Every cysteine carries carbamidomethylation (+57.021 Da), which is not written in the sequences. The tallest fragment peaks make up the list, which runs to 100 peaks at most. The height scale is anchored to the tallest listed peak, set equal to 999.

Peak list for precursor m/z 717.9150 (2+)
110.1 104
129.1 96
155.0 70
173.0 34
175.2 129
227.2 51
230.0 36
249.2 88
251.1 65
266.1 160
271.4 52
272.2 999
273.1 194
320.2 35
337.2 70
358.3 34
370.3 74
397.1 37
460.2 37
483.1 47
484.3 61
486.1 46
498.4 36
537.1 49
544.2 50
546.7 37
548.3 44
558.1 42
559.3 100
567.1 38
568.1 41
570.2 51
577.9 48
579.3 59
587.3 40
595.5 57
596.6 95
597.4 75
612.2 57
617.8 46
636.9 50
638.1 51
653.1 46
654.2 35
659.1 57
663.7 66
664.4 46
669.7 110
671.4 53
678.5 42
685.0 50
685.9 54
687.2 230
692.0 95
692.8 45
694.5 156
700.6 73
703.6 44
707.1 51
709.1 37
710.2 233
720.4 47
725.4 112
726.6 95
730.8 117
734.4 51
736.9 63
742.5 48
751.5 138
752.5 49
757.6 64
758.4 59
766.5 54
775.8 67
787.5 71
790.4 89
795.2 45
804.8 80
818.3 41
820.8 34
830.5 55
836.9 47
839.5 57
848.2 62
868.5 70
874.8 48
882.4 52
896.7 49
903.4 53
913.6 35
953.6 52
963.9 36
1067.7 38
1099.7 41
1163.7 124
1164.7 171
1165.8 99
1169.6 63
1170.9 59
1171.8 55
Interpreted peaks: 175.2 (y1 +R); 272.2 (y2 +P); 1169.6 (y10); 266.1 (b2 +HQ); 337.2 (b3 +A); 484.3 (b4 +F); 725.4 (b6 +LK); 1163.7 (b10); 249.2 (b2-NH3); 320.2 (b3-NH3); 579.3 (b5-H2O)
Candidate: HQAFLKPLIDPR
P(correct): 99%
Modified residues: none
Molecular formula: C67H107N19O16
Calculated monoisotopic mass: 1433.8143 Da
Precursor mass error: +0.8 ppm
Matched intensity: 25%
Backbone bonds with an ion: 6 of 11
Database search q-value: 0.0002
Protein match: Uncharacterized protein (TGME49_234250, S8ETW5)
Protein positions: 499-510
Organism: Toxoplasma gondii
Precursor neutral mass: 1433.815 Da

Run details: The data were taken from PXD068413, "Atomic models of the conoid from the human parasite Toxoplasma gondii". In terms of species, the sample is from Toxoplasma gondii. The proteins were cleaved with trypsin. Data acquired on Orbitrap Eclipse. Fragment tolerance: 0.5 m/z.